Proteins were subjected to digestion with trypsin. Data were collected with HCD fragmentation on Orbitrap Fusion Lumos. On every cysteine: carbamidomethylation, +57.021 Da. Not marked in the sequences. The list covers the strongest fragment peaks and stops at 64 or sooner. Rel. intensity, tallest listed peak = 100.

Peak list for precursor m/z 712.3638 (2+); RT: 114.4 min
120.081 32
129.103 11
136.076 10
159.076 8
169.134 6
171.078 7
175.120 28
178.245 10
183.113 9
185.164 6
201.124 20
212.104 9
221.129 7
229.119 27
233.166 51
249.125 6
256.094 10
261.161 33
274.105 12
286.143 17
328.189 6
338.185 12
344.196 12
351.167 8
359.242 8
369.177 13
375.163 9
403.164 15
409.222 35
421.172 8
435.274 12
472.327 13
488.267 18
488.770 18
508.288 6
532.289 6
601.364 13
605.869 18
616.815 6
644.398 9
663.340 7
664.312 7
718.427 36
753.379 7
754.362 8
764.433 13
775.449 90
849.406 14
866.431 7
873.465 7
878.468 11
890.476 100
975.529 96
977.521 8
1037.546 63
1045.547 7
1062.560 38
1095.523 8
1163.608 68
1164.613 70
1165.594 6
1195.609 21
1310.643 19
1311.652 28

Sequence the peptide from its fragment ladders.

The precursor has m/z 712.3638 and charge 2+, which gives a neutral mass of 1422.713 Da.

Starting from water plus a proton (19.018), the y series reads from the C-terminus:
y1 175.120: +156.102 = R
y2 338.185: +163.065 = Y
y3 409.222: +71.037 = A
y4 508.288: +99.066 = V
y6 718.427: +210.139 = a gap consistent with L/I + P
y7 775.449: +57.022 = G
y8 890.476: +115.027 = perhaps D
y9 1037.546: +147.070 = F
y11 1195.609: +158.063 = a gap consistent with A + S, or G + T
y12 1310.643: +115.034 = D
From the end of the y ladder to the whole peptide (MH+): 113.08 = L/I

b-ion ladder, read starting at the N-terminus, from a single proton (1.007):
b2 229.119: +228.112 = a gap consistent with D + L/I, or E + V, or M + P
b3 286.143: +57.024 = G

The complement of y 1037.546 lies 101.04 from b 286.143: T

The steps fix LDGTF{115.027}G{210.139}VAYR, where a mass stands for residues that they leave open. L is written for L/I.

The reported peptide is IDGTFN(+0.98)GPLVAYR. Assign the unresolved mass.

The gap of 115.027 is N(+0.98), calculated 115.027.
The gap of 210.139 is PL, calculated 210.137.
Calculated mass 1422.714 Da; observed 1422.713 Da.

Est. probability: 99%
Ions assigned:
ion	m/z
imm. F	120.08
imm. Y	136.08
int(GT)	159.08
y1+	175.12
a2+	201.12
int(TF-CO)	221.13
b2+	229.12
int(TF)	249.13
int(DGT-H2O)	256.09
int(DGT)	274.11
b3+	286.14
y2+	338.19
b4-H2O+	369.18
y3+	409.22
int(DGTF)	421.17
y4+	508.29
y6+	718.43
y7+	775.45
y8+	890.48
y9+	1037.55
y11+	1195.61
y12+	1310.64
y12+ iso1	1311.65